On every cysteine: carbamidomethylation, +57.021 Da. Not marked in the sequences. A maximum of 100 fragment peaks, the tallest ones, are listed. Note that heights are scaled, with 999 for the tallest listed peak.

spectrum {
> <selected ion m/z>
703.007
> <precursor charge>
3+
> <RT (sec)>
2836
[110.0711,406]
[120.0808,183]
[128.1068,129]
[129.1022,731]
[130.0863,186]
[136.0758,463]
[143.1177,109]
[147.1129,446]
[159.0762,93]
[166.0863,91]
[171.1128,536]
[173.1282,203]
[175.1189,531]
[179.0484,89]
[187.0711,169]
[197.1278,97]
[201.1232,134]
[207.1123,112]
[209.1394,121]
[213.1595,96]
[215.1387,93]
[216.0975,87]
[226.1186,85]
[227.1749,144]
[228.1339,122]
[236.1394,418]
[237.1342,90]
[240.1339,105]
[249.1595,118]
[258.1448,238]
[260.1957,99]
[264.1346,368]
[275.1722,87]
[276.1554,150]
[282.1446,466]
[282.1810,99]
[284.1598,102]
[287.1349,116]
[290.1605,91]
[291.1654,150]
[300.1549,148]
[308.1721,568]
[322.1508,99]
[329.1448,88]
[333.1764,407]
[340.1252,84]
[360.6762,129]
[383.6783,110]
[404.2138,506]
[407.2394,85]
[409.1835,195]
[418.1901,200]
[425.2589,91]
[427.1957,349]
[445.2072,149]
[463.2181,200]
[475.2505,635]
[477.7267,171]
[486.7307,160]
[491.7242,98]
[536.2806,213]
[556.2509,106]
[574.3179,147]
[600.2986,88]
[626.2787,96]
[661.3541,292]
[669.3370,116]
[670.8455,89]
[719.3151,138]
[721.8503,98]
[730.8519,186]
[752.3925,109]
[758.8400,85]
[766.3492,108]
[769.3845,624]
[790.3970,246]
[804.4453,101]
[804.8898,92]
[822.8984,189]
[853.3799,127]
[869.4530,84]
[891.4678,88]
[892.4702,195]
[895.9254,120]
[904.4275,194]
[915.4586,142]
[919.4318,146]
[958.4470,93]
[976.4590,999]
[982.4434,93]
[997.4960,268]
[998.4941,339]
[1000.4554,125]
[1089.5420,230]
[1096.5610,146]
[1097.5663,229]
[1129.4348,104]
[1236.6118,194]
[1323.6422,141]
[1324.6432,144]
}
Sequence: [+42.0106]-EKYPSHSFIGEESVAAGEK (98%)
Modified residues: acetylation on the N-terminus | Elemental formula: C93H139N23O33 | Matched intensity: 55% | Bonds covered: 16 of 18 | Protein match: Inositol monophosphatase 1 (IMPA1, P29218) | Location: 60-78 | Taxon: Homo sapiens | Measured neutral mass: 2105.999 Da
Fragment assignments:
| m/z | ion |
|---|---|
| 976.4590 | y(10) |
| 129.1022 | y(1)-H2O |
| 475.2505 | y(5) |
| 171.1128 | internal IG |
| 404.2138 | y(4) |
| 282.1446 | b(2)-H2O |
| 136.0758 | Y immonium |
| 147.1129 | y(1) |
| 333.1764 | y(3) |
| 110.0711 | H immonium |
| 427.1957 | b(7)-H2O²⁺ |
| 661.3541 | y(7) |
| 790.3970 | y(8) |
| 258.1448 | y(2)-H2O |
| 1089.5420 | y(11) |
| 463.2181 | b(3) |
| 409.1835 | internal PSHS |
| 904.4275 | y(17)²⁺ |
| 1236.6118 | y(12) |
| 822.8984 | y(16)²⁺ |
| 130.0863 | y(1)-NH3 |
| 730.8519 | y(14)²⁺ |
| 120.0808 | F immonium |
| 187.0711 | internal GE |
| 276.1554 | y(2) |
| 445.2072 | b(3)-H2O |
| 300.1549 | b(2) |
| 574.3179 | y(6) |
| 919.4318 | y(9) |
| 1324.6432 | y(13) 13C |
| 1323.6422 | y(13) |
| 853.3799 | b(7)-H2O |
| 1000.4554 | b(8)-H2O |
| 669.3370 | internal PSHSFI |
| 383.6783 | b(6)-H2O²⁺ |
| 143.1177 | internal IG-CO |
| 766.3492 | b(6)-H2O |
| 556.2509 | internal PSHSF |
| 322.1508 | internal PSH |
| 721.8503 | y(14)-H2O²⁺ |
| 159.0762 | internal GE-CO |
| 958.4470 | y(10)-H2O |
| 329.1448 | internal AAGE |
| 758.8400 | b(13)-NH3²⁺ |

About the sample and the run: Sample: Homo sapiens. The sample: clinical group: histologically normal; time: adult; material: ovary; extract: SDS-PAGE gel protein fractionation; method: gel fractionation, LTQ Orbitrap Elite; fraction: 20. Peptides were produced with trypsin as the protease. Dissociation method: HCD.